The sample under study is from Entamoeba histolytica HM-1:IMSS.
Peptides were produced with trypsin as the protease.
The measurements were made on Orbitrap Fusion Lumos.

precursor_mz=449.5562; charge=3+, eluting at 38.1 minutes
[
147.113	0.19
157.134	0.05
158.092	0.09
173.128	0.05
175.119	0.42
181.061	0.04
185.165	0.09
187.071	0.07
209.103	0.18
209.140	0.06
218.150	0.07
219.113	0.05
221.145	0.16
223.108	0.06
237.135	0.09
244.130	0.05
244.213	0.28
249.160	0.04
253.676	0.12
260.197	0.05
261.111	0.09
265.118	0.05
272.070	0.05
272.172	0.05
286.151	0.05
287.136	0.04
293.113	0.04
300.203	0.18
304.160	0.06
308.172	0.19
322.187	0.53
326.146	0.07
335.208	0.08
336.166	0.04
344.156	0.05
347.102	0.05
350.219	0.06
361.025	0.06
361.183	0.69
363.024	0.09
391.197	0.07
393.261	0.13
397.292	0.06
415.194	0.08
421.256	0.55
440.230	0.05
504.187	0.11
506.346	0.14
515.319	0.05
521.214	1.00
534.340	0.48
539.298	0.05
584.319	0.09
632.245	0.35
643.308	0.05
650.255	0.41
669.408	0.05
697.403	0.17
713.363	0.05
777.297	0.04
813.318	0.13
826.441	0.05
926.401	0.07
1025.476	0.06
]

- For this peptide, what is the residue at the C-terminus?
  The residue is arginine (R).

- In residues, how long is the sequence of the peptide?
  The peptide is 11 residues long.

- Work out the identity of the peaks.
  175.119: y1, 304.160: y2, 361.183: y3, 521.214: y4, 261.111: y4(2+), 650.255: y5, 813.318: y6, 926.401: y7, 308.172: b3, 421.256: b4, 534.340: b5, 697.403: b6, 826.441: b7, 158.092: y1-17, 286.151: y2-18, 287.136: y2-17, 344.156: y3-17, 504.187: y4-17, 632.245: y5-18, 393.261: a4, 506.346: a5, 669.408: a6, 187.071: internal GE, 209.103: internal AH, 265.118: internal YE-28, 293.113: internal YE, 322.187: internal AHI, 347.102: internal EC(cam)G

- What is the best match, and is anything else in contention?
  VAHILYEC(cam)GER
Posterior probability: 99%

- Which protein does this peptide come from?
  serine O-acetyltransferase (EHI_021570, A0A8U0WPJ5), residues 138 to 148.